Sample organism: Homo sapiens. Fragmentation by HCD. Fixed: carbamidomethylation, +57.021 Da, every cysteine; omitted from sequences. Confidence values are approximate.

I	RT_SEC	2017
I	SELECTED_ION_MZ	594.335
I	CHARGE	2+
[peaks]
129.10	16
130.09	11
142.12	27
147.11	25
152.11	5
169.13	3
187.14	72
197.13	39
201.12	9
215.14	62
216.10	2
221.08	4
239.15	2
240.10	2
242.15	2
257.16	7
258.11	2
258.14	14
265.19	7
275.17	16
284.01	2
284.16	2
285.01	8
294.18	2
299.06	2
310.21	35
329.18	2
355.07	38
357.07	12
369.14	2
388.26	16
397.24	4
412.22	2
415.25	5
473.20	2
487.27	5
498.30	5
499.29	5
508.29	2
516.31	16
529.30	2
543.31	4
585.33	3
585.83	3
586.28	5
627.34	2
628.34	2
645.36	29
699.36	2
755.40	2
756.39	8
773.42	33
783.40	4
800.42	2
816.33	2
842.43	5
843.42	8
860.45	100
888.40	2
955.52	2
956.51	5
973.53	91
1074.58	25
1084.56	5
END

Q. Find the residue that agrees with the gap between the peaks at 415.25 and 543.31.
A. Observed 128.06, residue mass 128.06, matched to glutamine (Q).

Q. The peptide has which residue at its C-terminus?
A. That is lysine (K).

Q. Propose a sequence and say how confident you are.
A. {"ITLSQEQIQK": 0.99}

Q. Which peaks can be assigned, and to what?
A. 147.11 (y1) | 275.17 (y2) | 388.26 (y3) | 516.31 (y4) | 645.36 (y5) | 773.42 (y6) | 860.45 (y7) | 973.53 (y8) | 487.27 (y8++) | 1074.58 (y9) | 215.14 (b2) | 415.25 (b4) | 543.31 (b5) | 800.42 (b7) | 129.10 (y1-H2O) | 130.09 (y1-NH3) | 257.16 (y2-H2O) | 258.14 (y2-NH3) | 498.30 (y4-H2O) | 499.29 (y4-NH3) | 627.34 (y5-H2O) | 755.40 (y6-H2O) | 756.39 (y6-NH3) | 842.43 (y7-H2O) | 843.42 (y7-NH3) | 955.52 (y8-H2O) | 956.51 (y8-NH3) | 197.13 (b2-H2O) | 310.21 (b3-H2O) | 397.24 (b4-H2O) | 187.14 (a2) | 585.33 (precursor-H2O++) | 585.83 (precursor-NH3++) | 201.12 (LS internal) | 216.10 (SQ internal) | 240.10 (QE-H2O internal) | 242.15 (QI internal) | 258.11 (QE internal) | 329.18 (LSQ internal) | 473.20 (SQEQ internal)

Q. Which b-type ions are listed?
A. b2, b4, b5 and b7.

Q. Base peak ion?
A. The identity of the m/z 860.45 peak is y7: the last 7 residues (SQEQIQK), charge 1+.

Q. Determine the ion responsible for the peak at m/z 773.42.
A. That's y6 at m/z 773.42, in other words the last 6 residues (QEQIQK), charge 1+.